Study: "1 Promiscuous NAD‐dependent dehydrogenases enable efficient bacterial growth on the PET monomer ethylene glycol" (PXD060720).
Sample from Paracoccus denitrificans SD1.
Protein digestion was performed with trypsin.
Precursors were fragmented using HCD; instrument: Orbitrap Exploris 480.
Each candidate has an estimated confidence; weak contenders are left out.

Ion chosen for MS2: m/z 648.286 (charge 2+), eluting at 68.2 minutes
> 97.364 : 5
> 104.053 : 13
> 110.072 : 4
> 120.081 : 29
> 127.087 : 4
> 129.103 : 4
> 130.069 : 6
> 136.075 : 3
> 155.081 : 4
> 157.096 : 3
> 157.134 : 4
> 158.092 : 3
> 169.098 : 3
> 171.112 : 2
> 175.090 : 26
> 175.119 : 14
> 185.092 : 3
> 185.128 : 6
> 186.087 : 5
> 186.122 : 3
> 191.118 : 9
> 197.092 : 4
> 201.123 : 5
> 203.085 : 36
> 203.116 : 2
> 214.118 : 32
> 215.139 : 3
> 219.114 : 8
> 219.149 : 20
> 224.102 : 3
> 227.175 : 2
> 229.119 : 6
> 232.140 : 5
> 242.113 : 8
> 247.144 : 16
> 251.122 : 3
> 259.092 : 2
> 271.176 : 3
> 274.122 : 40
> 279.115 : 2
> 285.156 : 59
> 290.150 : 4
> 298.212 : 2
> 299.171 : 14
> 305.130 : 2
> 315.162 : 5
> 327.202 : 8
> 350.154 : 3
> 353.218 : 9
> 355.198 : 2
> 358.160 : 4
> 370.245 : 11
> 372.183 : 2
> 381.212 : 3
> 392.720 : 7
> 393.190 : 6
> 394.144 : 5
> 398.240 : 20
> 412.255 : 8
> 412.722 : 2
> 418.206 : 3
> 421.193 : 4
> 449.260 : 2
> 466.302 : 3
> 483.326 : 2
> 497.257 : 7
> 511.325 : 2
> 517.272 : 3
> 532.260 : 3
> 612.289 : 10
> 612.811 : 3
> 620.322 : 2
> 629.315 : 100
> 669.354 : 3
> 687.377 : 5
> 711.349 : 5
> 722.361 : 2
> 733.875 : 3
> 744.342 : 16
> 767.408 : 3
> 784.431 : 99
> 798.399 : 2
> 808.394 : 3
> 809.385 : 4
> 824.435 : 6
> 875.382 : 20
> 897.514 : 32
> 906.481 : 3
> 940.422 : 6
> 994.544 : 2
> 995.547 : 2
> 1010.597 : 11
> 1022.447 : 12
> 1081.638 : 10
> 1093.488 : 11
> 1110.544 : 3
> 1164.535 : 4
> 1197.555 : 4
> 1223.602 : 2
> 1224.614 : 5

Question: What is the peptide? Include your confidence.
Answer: MAAFMDPGGWGR
ID confidence: high, 99%

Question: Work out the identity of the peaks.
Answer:
* 175.119 = y1
* 232.140 = y2
* 532.260 = y5
* 629.315 = y6
* 315.162 = y6++
* 744.342 = y7
* 875.382 = y8
* 1022.447 = y9
* 1093.488 = y10
* 1164.535 = y11
* 203.085 = b2
* 274.122 = b3
* 421.193 = b4
* 158.092 = y1-NH3
* 612.289 = y6-NH3
* 175.090 = a2
* 290.150 = int. AAF
* 350.154 = int. AFM
* 394.144 = int. FMD
* 104.053 = M immonium
* 120.081 = F immonium

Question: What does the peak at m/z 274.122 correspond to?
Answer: m/z 274.122 corresponds to b3, i.e. the first 3 residues (MAA), charge 1+.

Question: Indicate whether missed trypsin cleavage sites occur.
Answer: None present.

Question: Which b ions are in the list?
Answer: b2, b3 and b4.

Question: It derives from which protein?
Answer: Glucose-methanol-choline oxidoreductase (Pden_4710, A1BB77), residues 360 to 371.